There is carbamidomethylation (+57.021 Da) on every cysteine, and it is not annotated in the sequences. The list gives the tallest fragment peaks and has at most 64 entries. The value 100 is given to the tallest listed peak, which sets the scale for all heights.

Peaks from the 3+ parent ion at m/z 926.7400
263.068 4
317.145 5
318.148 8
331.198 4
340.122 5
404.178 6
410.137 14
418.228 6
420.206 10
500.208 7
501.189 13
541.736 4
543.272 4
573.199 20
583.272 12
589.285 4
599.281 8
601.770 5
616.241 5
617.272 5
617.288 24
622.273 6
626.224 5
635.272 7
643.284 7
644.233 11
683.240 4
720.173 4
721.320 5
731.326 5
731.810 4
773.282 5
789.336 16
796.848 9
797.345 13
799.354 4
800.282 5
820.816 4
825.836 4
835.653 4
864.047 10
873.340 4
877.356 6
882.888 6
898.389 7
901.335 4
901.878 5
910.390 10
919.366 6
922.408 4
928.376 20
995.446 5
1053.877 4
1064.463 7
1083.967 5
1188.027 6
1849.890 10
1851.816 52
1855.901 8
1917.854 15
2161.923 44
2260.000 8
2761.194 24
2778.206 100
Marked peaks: 331.198 = y3 +PSK; 418.228 = y4 +S; 799.354 = y7 +EHD; 910.390 = y17^2+; 995.446 = y19^2+ +AV; 2161.923 = y21 +GD; 1188.027 = y23^2+ +NV; 864.047 = y25^3+ +QS; 317.145 = b3 +TSQ; 404.178 = b4 +S; 617.288 = b6 +NV; 789.336 = b8 +GD; 901.878 = y17-NH3^2+; 500.208 = b5-H2O; 501.189 = b5-NH3; 599.281 = b6-H2O; 2778.206 = prec; 340.122 = internal-HDS
Assignment: TSQSNVGDAVGNADSVEFNSEHDSPSK
P(correct): 90%
Modified residues: none
Formula: C112H172N34O49
Error: -1.1 ppm
Matched intensity: 42%
Backbone bonds with an ion: 9 of 26
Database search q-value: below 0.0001
Species: Saccharomyces cerevisiae
Neutral mass: 2777.198 Da

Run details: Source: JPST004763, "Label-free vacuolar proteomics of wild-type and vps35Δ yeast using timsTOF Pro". The origin of the sample is Saccharomyces cerevisiae. Recorded for this sample: strain: BY4741; material: isolated vacuoles; genotype: vps35 deletion; time: stationary phase. The proteins underwent trypsin digestion. Which instrument? timsTOF Pro.